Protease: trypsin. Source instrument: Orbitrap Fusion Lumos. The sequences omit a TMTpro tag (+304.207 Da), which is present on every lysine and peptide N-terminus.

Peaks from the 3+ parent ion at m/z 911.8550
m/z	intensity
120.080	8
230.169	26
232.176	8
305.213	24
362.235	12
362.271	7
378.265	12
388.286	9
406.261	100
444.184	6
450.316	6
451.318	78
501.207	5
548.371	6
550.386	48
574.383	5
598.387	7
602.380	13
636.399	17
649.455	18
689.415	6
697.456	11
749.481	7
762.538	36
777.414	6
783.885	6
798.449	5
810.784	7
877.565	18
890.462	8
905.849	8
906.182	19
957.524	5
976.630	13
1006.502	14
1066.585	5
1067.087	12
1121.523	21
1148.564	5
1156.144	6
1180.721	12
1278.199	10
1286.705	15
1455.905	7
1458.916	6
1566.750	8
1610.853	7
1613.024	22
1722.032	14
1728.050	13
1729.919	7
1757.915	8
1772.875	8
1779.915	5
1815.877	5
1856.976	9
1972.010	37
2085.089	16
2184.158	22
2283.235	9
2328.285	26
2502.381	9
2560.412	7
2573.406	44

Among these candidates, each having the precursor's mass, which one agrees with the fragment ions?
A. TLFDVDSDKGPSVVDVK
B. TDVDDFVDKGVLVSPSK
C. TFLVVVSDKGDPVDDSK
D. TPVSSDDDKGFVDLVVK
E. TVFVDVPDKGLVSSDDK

Option D, TPVSSDDDKGFVDLVVK. Matched ions (b and y): 6 for A, 4 for B, 4 for C, 24 for D and 4 for E.

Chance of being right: 0.99
Fragment matches:
  451.32 y_1 +K
  550.39 y_2 +V
  649.46 y_3 +V
  762.54 y_4 +L
  877.57 y_5 +D
  976.63 y_6 +V
  1180.72 y_8 +GF
  1613.02 y_9 +K
  1728.05 y_10 +D
  1066.59 y_14²⁺
  2328.29 y_16 +PV
  406.26 b_1 +T
  602.38 b_3 +PV
  689.42 b_4 +S
  1006.50 b_7 +SDD
  1121.52 b_8 +D
  777.41 b_9²⁺ +K
  1610.85 b_10 +G
  1757.92 b_11 +F
  1856.98 b_12 +V
  1972.01 b_13 +D
  2085.09 b_14 +L
  2184.16 b_15 +V
  2283.24 b_16 +V
  1156.14 y_16-NH3²⁺
  378.27 a_1
  574.38 a_3
  1729.92 a_11
  905.85 prec-H2O³⁺
  906.18 prec-NH3³⁺
  120.08 imm F
  305.21 whole tag
  1067.09 y_14²⁺+i